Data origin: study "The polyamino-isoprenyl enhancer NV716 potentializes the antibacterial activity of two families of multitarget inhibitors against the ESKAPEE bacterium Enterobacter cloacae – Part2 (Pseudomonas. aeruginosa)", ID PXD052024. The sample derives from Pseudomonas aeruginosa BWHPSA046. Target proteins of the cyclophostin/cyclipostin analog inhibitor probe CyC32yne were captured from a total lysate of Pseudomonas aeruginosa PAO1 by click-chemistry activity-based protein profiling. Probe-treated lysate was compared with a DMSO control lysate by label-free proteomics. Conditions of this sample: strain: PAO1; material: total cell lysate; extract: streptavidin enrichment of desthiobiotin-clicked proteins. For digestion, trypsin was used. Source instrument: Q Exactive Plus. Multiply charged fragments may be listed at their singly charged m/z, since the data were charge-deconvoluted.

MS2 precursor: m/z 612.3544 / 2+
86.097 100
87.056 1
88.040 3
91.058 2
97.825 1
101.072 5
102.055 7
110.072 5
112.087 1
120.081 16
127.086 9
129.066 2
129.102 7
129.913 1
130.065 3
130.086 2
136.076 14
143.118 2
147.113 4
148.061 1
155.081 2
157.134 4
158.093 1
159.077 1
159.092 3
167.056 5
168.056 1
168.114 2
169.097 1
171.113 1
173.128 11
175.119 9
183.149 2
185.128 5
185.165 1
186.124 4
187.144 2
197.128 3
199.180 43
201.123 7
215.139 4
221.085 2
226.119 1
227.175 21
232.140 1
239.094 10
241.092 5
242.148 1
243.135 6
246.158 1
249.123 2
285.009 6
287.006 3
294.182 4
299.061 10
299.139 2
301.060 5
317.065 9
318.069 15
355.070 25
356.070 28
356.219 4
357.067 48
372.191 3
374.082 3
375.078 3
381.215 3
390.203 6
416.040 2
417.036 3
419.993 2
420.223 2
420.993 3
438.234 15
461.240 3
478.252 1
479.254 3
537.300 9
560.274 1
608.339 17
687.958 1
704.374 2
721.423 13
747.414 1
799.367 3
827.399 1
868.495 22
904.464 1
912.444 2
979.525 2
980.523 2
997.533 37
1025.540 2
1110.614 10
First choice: ILEFLAVGSFK
Est. probability: 99%
Other possibilities: none
Modifications: none; Molecular formula: C60H94N12O15; Share of listed intensity explained: 54%; Bonds covered: 10 of 10; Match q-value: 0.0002; Stretches of unproven order: none
Annotation: Imm-L/I (86.097), Imm-E (102.055), Imm-F (120.081), y1-H2O (129.102), y1-NH3 (130.086), int. AV-CO (143.118), y1 (147.113), int. LA-CO (157.134), int. AV (171.113), int. LA (185.128), a2 (199.180), int. LE-CO (215.139), b2 (227.175), int. LE (243.135), y2 (294.182), b3 (356.219), int. LEF-H2O (372.191), y3 (381.215), int. LEF (390.203), y4-H2O (420.223), y4 (438.234), int. EFLA (461.240), y5 (537.300), y6 (608.339), y7 (721.423), y8 (868.495), y9-H2O (979.525), y9-NH3 (980.523), y9 (997.533), y10 (1110.614)